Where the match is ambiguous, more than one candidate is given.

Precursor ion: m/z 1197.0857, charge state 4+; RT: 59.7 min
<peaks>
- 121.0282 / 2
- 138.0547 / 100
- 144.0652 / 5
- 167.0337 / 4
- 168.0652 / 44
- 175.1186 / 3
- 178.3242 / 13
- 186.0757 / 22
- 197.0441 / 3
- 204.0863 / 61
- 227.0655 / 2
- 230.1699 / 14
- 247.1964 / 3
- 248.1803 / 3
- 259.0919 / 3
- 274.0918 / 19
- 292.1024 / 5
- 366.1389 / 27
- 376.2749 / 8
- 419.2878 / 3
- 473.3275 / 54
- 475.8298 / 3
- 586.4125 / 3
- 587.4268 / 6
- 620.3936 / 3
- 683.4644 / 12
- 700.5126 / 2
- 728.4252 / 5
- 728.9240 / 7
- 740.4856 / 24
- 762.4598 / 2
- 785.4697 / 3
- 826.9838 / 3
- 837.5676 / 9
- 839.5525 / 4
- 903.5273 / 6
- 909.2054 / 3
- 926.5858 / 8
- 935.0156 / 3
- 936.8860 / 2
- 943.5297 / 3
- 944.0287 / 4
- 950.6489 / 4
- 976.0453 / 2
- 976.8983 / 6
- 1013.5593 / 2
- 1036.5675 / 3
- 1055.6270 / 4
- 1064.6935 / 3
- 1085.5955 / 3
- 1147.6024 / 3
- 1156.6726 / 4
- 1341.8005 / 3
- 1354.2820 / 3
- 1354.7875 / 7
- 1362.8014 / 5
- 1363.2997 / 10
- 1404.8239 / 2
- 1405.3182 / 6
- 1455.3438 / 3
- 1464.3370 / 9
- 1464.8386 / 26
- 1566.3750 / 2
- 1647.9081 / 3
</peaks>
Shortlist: {"[TMT6plex]-K[TMT6plex]LHINYNNLTESVGPLPK[TMT6plex], glycosylated (about 2061 Da of glycan, composition uncertain)": 0.90}
Neutral mass: 4784.314 Da
Peak annotations: 376.2749 [y1], 473.3275 [y2], 586.4125 [y3], 683.4644 [y4], 740.4856 [y5], 839.5525 [y6], 926.5858 [y7], 1055.6270 [y8], 1156.6726 [y9], 587.4268 [b1], 700.5126 [b2], 837.5676 [b3], 419.2878 [b3(2+)], 950.6489 [b4], 475.8298 [b4(2+)], 1064.6935 [b5], 1341.8005 [b7], 728.4252 [b8(2+)], 943.5297 [b12(2+)], 826.9838 [b10-NH3(2+)], 935.0156 [b12-NH3(2+)], 138.0547 [ox HexNAc fragment], 144.0652 [ox HexNAc fragment], 168.0652 [ox HexNAc-2H2O], 186.0757 [ox HexNAc-H2O], 204.0863 [ox HexNAc], 366.1389 [ox HexHexNAc], 1362.8014 [Y0(2+)], 1464.3370 [Y1(2+)], 230.1699 [cleaved tag], 728.9240 [b8(2+) 13C], 944.0287 [b12(2+) 13C], 1363.2997 [Y0(2+) 13C], 1464.8386 [Y1(2+) 13C]

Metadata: Material from Mus musculus was analysed. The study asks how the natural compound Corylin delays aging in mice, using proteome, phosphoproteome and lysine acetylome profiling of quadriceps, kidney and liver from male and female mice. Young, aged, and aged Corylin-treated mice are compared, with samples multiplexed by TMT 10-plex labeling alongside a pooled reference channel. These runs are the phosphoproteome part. Sample conditions: strain: C57BL/6J; material: quadriceps muscle; extract: TiO2 phosphopeptide enrichment (acetyl-lysine flow-through); sex: female; mixed groups: young, aged, aged + Corylin, pooled reference. Proteins were subjected to digestion with trypsin. Measurements were performed with Orbitrap Fusion Lumos as the instrument.